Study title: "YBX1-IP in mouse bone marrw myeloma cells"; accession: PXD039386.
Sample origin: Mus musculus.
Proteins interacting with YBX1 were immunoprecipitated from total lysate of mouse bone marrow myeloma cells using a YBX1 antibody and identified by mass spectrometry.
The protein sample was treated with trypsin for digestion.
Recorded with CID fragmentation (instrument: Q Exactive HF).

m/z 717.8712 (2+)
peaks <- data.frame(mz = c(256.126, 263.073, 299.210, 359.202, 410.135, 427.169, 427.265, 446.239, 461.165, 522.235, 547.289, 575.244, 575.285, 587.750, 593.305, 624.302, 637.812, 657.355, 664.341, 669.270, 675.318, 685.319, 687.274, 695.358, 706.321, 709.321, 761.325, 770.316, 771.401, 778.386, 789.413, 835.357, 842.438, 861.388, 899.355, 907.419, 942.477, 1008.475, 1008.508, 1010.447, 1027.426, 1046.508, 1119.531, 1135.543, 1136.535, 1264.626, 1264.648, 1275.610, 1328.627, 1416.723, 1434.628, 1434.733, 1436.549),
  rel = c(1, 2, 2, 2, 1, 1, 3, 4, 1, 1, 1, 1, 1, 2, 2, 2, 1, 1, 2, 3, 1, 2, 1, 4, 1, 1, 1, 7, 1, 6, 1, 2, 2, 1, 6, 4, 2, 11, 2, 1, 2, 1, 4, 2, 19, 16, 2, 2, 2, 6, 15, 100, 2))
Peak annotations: y3 359.202; y4 446.239; y5 593.305; y6 664.341; y7 778.386; y8 907.419; y9 1008.475; y10 1136.535; y11 1264.626; b2 299.210; b3 427.265; b5 657.355; b6 771.401; b7 842.438; y5-H2O 575.285; y11-NH3(2+) 624.302; precursor 1434.733
Best candidate: [Carbamidomethyl]-LKQTENAFSPSR [fair]; alternatively LK[Carbamidomethyl]QTENAFSPSR [speculative]
Protein: Caldesmon 1 (Cald1, E9QA16); Protein positions: 246-257; Precursor neutral mass: 1433.728 Da